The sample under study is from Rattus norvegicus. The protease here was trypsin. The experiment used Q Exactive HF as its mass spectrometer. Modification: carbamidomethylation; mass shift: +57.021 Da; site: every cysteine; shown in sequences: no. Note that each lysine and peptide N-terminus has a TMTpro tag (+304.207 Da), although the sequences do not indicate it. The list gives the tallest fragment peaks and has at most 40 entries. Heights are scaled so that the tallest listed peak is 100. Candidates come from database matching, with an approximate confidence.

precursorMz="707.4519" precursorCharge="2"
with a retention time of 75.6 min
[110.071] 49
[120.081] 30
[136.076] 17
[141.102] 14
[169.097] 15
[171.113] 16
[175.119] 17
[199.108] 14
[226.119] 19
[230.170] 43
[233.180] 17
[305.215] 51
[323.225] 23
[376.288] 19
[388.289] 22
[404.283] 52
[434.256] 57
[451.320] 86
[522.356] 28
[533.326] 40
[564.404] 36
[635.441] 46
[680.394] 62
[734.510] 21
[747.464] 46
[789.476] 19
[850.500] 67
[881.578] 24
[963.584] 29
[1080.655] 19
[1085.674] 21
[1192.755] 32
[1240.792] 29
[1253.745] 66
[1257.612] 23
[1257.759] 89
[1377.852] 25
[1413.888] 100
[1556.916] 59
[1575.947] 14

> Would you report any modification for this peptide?
None to report.

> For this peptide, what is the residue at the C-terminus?
Lysine, K.

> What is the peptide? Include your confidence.
EVFVAIK
Chance of being right: 0.99

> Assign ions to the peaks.
m/z 120.081: immonium F
m/z 305.215: cleaved tag
m/z 434.256: b1
m/z 451.320: y1
m/z 533.326: b2
m/z 564.404: y2
m/z 635.441: y3
m/z 680.394: b3
m/z 734.510: y4
m/z 850.500: b5
m/z 881.578: y5
m/z 963.584: b6
m/z 1413.888: precursor

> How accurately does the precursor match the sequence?
The expected m/z is 707.4517, making the error +0.3 ppm.

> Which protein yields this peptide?
Ephrin type-B receptor 3 (Ephb3, A6JS76), residues 654 to 660.

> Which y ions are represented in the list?
y1, y2, y3, y4 and y5.

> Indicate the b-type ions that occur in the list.
b1, b2, b3, b5 and b6.